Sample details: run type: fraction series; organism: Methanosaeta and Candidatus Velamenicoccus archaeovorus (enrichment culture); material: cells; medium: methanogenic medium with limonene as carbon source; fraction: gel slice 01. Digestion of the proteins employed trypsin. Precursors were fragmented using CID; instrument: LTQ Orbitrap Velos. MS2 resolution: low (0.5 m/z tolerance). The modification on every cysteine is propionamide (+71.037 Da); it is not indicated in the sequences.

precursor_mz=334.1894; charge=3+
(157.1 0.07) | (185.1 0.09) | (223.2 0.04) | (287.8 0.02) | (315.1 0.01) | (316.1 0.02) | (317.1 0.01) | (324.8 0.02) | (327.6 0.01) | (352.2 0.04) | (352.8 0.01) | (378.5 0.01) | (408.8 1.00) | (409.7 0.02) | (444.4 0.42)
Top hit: LALEENRR
Match confidence: 99%
Other contenders: nothing close
Elemental formula: C41H73N15O14
Error: +0.2 ppm
Share of listed intensity explained: 89%
Stretches of unproven order: N6-R8
Interpreted peaks: b2 185.1, y3^2 223.2, y5^2 352.2, y6^2 408.8, y7^2 444.4